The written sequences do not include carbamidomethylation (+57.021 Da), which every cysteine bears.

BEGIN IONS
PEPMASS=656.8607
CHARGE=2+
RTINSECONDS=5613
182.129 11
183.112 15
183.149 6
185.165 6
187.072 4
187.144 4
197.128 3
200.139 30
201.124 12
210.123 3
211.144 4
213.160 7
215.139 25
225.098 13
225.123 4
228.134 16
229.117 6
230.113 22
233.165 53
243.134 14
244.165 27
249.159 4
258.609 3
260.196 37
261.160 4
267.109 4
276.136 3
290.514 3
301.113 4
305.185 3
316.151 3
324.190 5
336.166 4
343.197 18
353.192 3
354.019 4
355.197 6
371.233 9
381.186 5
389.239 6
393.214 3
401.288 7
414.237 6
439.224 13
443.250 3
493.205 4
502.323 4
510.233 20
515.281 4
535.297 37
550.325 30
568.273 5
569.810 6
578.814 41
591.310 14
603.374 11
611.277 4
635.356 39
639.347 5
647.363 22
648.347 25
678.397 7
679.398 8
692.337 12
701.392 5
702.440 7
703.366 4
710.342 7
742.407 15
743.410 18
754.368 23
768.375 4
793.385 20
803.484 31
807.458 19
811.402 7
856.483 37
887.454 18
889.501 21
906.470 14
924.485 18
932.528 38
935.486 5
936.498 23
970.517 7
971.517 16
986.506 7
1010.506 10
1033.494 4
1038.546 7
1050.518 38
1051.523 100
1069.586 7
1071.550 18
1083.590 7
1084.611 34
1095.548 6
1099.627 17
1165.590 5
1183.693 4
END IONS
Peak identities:
* 260.196 = y2
* 353.192 = a3
* 371.233 = y3-H2O
* 381.186 = b3
* 389.239 = y3
* 443.250 = internal VTIE
* 502.323 = y4
* 510.233 = b4
* 535.297 = y9(2+)
* 569.810 = y10-H2O(2+)
* 578.814 = y10(2+)
* 603.374 = y5
* 611.277 = b5
* 648.347 = p-NH3(2+)
* 692.337 = b6-H2O
* 702.440 = y6
* 710.342 = b6
* 793.385 = b7-H2O
* 803.484 = y7
* 811.402 = b7
* 906.470 = b8-H2O
* 924.485 = b8
* 932.528 = y8
* 1069.586 = y9
Suggested sequence: (+43.01)-LSHETVTIELK
Assignment confidence: secure
Other contenders: none
Modified residues: carbamylation on the N-terminus
Elemental formula: C57H97N15O20
Precursor mass error: +2.6 ppm
Backbone bonds with an ion: 9 of 10
From protein: Small nuclear ribonucleoprotein Sm D1 (SNRPD1, P62314)
Observed mass: 1311.707 Da

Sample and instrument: The sample is from Homo sapiens. The digesting enzyme was trypsin. The spectra were recorded with HCD fragmentation.